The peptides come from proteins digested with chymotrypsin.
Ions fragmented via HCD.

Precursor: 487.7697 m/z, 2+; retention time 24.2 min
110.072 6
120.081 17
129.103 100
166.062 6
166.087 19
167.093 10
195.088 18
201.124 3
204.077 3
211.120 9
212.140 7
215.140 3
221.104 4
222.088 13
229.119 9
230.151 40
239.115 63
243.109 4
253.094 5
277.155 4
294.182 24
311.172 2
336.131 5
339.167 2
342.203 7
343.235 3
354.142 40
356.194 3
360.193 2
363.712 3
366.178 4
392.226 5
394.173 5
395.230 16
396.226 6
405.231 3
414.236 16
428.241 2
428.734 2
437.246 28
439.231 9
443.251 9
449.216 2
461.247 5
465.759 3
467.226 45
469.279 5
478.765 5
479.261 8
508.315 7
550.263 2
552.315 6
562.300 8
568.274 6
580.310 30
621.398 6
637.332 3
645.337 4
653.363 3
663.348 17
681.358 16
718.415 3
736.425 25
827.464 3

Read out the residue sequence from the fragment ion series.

The 2+ precursor at m/z 487.7697 corresponds to a neutral mass of 973.525 Da.

Stepping through the y ions from the C-terminus, beginning from water plus a proton (19.018):
y1 166.087: +147.069 = F
y2 294.182: +128.095 = K
y3 395.230: +101.048 = T
y4 508.315: +113.085 = L/I
y5 621.398: +113.083 = L/I
y6 736.425: +115.027 = D
Difference between MH+ and the last y ion: 238.11 = a gap that could be H + T

Start at 1.007 (a proton) and follow the b series from the N-terminus:
b2 239.115: +238.108 = a gap that could be H + T
b3 354.142: +115.027 = D
b4 467.226: +113.084 = L/I
b5 580.310: +113.084 = L/I
b6 681.358: +101.048 = T
Interval from the last b ion to the full peptide (MH+ less H2O): 275.16 = a gap that could be F + K

These steps get as far as <238.108>DLLTKF, leaving the gaps open. I and L are not distinguished.

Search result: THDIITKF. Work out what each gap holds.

TH weighs 238.107, for the gap of 238.108.
Calculated mass 973.523 Da; observed 973.525 Da.

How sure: 0.99
Marked peaks: 239.115 is b2, 467.226 is b4, 230.151 is int TK, 354.142 is b3, 580.310 is b5, 437.246 is y7(2+), 736.425 is y6, 294.182 is y2, 166.087 is y1, 120.081 is imm F, 663.348 is b6-18, 681.358 is b6, 395.230 is y3, 439.231 is a4, 443.251 is int DIIT, 229.119 is int DI, 211.120 is a2, 479.261 is precursor-17(2+), 562.300 is b5-18, 342.203 is int DII, 212.140 is int TK-18, 508.315 is y4, 552.315 is a5, 621.398 is y5, 110.072 is imm H, 396.226 is b7-18(2+), 478.765 is precursor-18(2+), 253.094 is int HD, 336.131 is b3-18, 277.155 is y2-17, 366.178 is int HDI, 221.104 is b2-18, 215.140 is int IT, 718.415 is y6-18, 201.124 is int DI-28, 343.235 is int ITK, 405.231 is b7(2+), 653.363 is a6, 449.216 is b4-18, 428.241 is y7-18(2+), 428.734 is y7-17(2+)